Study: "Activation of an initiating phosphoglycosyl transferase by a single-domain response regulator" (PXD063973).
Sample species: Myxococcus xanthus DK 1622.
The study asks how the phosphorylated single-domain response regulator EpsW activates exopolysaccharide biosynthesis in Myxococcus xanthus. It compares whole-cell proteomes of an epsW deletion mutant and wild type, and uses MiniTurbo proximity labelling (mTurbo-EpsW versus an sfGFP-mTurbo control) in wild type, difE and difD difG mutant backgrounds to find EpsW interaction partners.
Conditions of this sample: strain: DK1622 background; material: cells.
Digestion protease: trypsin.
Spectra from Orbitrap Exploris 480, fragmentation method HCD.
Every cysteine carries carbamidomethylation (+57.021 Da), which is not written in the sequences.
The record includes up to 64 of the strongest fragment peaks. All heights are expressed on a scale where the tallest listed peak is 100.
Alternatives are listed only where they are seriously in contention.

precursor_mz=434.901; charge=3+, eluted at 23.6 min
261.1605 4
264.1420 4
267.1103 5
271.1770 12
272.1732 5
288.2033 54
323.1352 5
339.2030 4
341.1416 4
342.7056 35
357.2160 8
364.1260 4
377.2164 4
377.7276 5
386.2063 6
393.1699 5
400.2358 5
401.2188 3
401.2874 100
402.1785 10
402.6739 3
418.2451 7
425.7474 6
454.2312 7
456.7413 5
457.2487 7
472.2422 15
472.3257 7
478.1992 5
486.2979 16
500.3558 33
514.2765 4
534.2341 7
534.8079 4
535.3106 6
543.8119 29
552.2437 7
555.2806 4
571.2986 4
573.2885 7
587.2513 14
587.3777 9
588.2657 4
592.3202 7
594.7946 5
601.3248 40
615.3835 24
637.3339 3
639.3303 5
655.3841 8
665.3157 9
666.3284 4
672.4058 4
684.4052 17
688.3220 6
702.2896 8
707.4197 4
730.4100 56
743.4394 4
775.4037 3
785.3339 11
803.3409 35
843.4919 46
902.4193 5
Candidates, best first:
  TDDKLDDVLLR - 0.99
Elemental formula: C55H95N15O21
Bonds covered: 9 of 10
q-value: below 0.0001
Neutral mass: 1301.681 Da
Residues whose order the peaks leave open: L10-R11
What each peak is:
mz,ion
271.1770,y2-17
288.2033,y2
357.2160,internal-DKL
393.1699,b7-18(2+)
401.2188,y10(3+)
401.2874,y3
402.1785,b7(2+)
472.2422,internal-DDKL
486.2979,y8(2+)
500.3558,y4
534.8079,y9-18(2+)
535.3106,y9-18(2+) isotope
543.8119,y9(2+)
555.2806,b5-18
573.2885,b5
592.3202,y10-18(2+)
601.3248,y10(2+)
615.3835,y5
688.3220,b6
730.4100,y6
785.3339,b7-18
803.3409,b7
843.4919,y7
902.4193,b8